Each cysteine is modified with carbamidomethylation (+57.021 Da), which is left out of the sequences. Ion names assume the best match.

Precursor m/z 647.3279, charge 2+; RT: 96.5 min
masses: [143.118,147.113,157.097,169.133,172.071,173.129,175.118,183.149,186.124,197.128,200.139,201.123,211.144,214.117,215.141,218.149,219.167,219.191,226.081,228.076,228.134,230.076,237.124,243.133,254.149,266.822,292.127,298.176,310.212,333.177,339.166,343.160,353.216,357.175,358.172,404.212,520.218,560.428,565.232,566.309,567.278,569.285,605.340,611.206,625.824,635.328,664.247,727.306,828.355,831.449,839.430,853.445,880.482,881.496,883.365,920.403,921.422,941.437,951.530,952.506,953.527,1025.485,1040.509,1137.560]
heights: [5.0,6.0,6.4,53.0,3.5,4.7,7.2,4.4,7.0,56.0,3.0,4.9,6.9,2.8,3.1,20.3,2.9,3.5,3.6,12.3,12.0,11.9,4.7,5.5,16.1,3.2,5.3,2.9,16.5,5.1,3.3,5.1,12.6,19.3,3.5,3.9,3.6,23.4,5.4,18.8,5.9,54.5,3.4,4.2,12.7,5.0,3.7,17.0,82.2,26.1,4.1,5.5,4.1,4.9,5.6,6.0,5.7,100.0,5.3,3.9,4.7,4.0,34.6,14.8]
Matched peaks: 941.437 (y8) | 828.355 (y7) | 197.128 (int PV) | 569.285 (y10(2+)) | 169.133 (int PV-CO) | 1040.509 (y9) | 218.149 (y2) | 727.306 (y6) | 310.212 (int PVI) | 254.149 (b2) | 1137.560 (y10) | 353.216 (b3) | 157.097 (b1) | 147.113 (y1) | 567.278 (y5) | 333.177 (y3) | 201.123 (y2-NH3) | 404.212 (y4) | 215.141 (int IT) | 200.139 (y2-H2O)
Match: (carb)-LPVITCYADAK, probability 99%
PTMs: carbamylation on the N-terminus
Elemental formula: C57H92N14O18S
Monoisotopic mass: 1292.6435 Da
Error: -1.7 ppm
Taxon: Homo sapiens
Neutral mass: 1292.641 Da
Order taken from the database: none

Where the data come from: The sample was sourced from Homo sapiens. Experimental condition: strain: NB4; material: cells; medium: RPMI-1640; method: label-free nanoLC-MS/MS, Q Exactive, Top10 HCD. Proteins were cut into peptides with trypsin. Fragmented by HCD.